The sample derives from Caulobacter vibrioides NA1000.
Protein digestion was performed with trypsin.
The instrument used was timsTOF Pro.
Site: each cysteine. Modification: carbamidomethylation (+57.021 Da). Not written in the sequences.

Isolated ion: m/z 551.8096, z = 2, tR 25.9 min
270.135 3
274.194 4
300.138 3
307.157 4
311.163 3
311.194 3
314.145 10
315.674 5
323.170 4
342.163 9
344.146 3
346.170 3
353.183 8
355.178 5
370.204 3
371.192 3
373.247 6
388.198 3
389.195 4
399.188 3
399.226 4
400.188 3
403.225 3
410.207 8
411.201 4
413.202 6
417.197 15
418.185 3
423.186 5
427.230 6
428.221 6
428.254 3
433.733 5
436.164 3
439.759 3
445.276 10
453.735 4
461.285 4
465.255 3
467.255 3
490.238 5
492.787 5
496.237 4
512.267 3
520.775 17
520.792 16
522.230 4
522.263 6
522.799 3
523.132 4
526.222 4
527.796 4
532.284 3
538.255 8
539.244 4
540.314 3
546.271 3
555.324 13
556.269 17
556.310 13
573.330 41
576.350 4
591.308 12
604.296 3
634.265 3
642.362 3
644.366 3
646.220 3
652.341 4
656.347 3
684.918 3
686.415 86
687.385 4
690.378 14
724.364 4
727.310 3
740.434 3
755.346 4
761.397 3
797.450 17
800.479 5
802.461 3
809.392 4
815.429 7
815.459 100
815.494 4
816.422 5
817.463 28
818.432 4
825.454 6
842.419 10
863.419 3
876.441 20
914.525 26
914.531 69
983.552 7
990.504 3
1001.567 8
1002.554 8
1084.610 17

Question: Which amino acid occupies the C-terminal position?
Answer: It is lysine (K).

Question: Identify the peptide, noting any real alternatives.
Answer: TSVEIQNAIK
Est. probability: 99%

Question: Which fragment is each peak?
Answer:
y4: 445.28
y5 +Q: 573.33
y6 +I: 686.42
y7 +E: 815.46
y8 +V: 914.53
y9 +S: 1001.57
b4: 417.20
y4-17: 428.25
y5-17: 556.31
y7-18: 797.45
y7-18(2+): 399.23
y9-18: 983.55
b4-18: 399.19
b5-18: 512.27
b7-17: 755.35
int(QNA): 314.15
int(EIQ-18): 353.18
int(EIQ): 371.19
int(IQNA): 427.23

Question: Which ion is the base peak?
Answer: The peak at m/z 815.459 comes from y7, that is, the last 7 residues (EIQNAIK), charge 1+.

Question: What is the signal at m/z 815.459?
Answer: m/z 815.459 is assigned as y7, that is, the last 7 residues (EIQNAIK), charge 1+.